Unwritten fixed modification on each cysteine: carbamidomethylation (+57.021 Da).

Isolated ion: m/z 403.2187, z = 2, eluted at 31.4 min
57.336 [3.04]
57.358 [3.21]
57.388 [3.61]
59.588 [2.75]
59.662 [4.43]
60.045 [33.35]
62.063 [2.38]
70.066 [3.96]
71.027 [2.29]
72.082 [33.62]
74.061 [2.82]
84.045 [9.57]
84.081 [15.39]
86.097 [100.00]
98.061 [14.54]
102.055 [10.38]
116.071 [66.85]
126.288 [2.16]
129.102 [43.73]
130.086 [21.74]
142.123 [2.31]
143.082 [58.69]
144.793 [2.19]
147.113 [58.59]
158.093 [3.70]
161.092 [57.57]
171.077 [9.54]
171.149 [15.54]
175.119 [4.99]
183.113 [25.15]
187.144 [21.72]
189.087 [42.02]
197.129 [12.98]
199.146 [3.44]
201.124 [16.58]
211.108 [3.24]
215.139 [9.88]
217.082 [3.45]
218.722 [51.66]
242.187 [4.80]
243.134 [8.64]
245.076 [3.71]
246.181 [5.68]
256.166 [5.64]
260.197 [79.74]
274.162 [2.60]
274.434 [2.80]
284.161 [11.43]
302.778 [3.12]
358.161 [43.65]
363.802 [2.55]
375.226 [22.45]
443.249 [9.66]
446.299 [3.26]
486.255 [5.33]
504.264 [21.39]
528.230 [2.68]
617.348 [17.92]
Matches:
#1 STIEDIK, probable, 95%
Mods: none
Calculated monoisotopic mass: 804.4229 Da
Precursor error: -0.1 ppm
Matched intensity: 65%
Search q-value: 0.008
Precursor neutral mass: 804.423 Da
Interpreted peaks: 86.097 Imm-L/I | 260.197 y2 | 147.113 y1 | 161.092 a2 | 129.102 y1-H2O | 358.161 internal-IED | 189.087 b2 | 60.045 a1 | 375.226 y3 | 130.086 y1-NH3 | 187.144 internal-TI-CO | 504.264 y4 | 617.348 y5 | 84.081 Imm-K-NH3 | 197.129 internal-TI-H2O | 284.161 b3-H2O | 102.055 Imm-E | 215.139 internal-TI | 84.045 Imm-E-H2O | 171.077 b2-H2O | 243.134 internal-IE | 486.255 y4-H2O | 242.187 y2-H2O | 245.076 internal-ED | 217.082 internal-ED-CO | 74.061 Imm-T | 528.230 b5-H2O

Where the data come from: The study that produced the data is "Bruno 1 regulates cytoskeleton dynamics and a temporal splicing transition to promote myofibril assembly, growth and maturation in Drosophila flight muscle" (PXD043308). Sampled organism(s): Drosophila melanogaster. The sample: material: flight muscle. Protein cleavage by trypsin. Instrument: Q Exactive HF (fragmentation by HCD).